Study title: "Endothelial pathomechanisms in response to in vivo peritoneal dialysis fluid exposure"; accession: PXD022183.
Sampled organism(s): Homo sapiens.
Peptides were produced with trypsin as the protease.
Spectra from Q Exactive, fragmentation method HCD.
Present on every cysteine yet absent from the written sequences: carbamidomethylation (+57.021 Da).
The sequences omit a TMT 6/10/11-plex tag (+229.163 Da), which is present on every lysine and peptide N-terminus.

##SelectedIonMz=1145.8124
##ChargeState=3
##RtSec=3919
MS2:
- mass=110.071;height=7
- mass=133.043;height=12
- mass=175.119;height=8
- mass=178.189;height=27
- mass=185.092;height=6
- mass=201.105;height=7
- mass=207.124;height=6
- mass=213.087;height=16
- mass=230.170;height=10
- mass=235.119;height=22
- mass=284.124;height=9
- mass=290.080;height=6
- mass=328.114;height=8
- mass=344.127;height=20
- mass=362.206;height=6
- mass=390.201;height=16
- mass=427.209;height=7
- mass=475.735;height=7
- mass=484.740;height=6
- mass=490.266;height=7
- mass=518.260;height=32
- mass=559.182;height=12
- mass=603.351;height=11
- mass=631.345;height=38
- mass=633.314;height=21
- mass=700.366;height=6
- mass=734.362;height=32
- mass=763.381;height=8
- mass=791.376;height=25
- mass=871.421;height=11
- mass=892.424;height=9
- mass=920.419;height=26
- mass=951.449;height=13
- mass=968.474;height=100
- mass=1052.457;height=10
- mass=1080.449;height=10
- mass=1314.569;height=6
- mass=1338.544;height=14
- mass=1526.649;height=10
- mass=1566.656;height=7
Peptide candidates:
* CQLCECSGNIDPMDPDACDPHTGQCLR, probability 99%
Chemical formula: C132[13C]4H216N41[15N]O50S6
Theoretical neutral mass: 3434.4079 Da
Share of listed intensity explained: 93%
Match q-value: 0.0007
Protein: Laminin subunit beta-2 (LAMB2, P55268)
Protein positions: 983-1009
Species: Homo sapiens
Neutral mass: 3434.415 Da
Order not shown by the fragments: S7-N9, I10-D11, P12-D14, P15-D16, A17-D19, G23-L26
Ions assigned: 175.119 y1 | 633.314 y5 | 734.362 y6 | 871.421 y7 | 968.474 y8 | 484.740 y8^2 | 1314.569 y11 | 1526.649 y13 | 390.201 b1 | 518.260 b2 | 631.345 b3 | 791.376 b4 | 920.419 b5 | 1080.449 b6 | 1338.544 b9 | 1566.656 b11 | 427.209 y7-18^2 | 951.449 y8-17 | 475.735 y8-18^2 | 362.206 a1 | 490.266 a2 | 603.351 a3 | 763.381 a4 | 892.424 a5 | 1052.457 a6 | 185.092 int(DP-28) | 207.124 int(PH-28) | 213.087 int(DP) | 235.119 int(PH) | 284.124 int(PDA) | 290.080 int(CE) | 328.114 int(DPD) | 344.127 int(DPM) | 559.182 int(PDACD) | 110.071 Imm-H | 133.043 Imm-C(cam) | 230.170 tag ion